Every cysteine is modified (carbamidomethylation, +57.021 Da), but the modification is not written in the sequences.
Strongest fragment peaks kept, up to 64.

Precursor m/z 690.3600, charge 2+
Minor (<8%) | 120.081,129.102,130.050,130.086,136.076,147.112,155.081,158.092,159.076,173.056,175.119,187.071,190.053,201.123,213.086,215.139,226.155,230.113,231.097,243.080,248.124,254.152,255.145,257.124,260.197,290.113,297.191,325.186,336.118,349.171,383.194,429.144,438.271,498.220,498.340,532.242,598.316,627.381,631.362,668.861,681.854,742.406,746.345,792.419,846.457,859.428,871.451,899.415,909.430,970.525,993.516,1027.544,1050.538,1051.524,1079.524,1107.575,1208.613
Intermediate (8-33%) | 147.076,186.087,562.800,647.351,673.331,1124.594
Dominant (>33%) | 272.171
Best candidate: [+42.0106]-AAAPGVEDEPLLR, probability 0.99
PTMs: acetylation on the N-terminus | Elemental formula: C60H98N16O21 | Calculated mass: 1378.7092 Da | Precursor error: -2.8 ppm | Bonds covered: 9 of 12 | From protein: Ribonucleoside-diphosphate reductase subunit M2 (RRM2, P31350) | Position in protein: 62-74 | Measured neutral mass: 1378.705 Da
What each peak is: y1-NH3 (158.09), y1 (175.12), internal PGV (254.15), internal APGV (325.19), internal PGVE (383.19), internal PGVED (498.22), y4 (498.34), y10++ (562.80), y11++ (598.32), y5 (627.38), prec-NH3++ (681.85), y6 (742.41), y7 (871.45), y8 (970.53), y9 (1027.54), y10-NH3 (1107.58), y10 (1124.59)

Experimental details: Source organism: Homo sapiens. The sample: run type: fraction series; strain: HEK293; material: cells; fraction: 03. The protease used was trypsin. Fragmentation | HCD.